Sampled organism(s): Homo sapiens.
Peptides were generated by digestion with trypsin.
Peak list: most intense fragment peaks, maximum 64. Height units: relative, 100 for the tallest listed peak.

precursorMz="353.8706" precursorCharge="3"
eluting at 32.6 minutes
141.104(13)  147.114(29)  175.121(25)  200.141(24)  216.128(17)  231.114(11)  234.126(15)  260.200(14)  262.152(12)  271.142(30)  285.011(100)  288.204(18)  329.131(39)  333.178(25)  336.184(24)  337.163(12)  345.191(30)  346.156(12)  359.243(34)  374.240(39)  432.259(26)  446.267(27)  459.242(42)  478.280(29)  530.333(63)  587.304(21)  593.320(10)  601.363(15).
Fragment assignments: y1 +K = 147.114; y2 +I = 260.200; y3 +N = 374.240; y5 +GV = 530.333; y6 +A = 601.363; b2 +(cam)-C(cam)K = 346.156; b3 +I = 459.242; b5 +AG = 587.304; b2-NH3 = 329.131; internal-GVN = 271.142
Ranking:
  (cam)-C(cam)KIAGVNIK: 65%
  C(cam)K(cam)IAGVNIK: 10%
  anything else: 25%
Observed mass: 1058.590 Da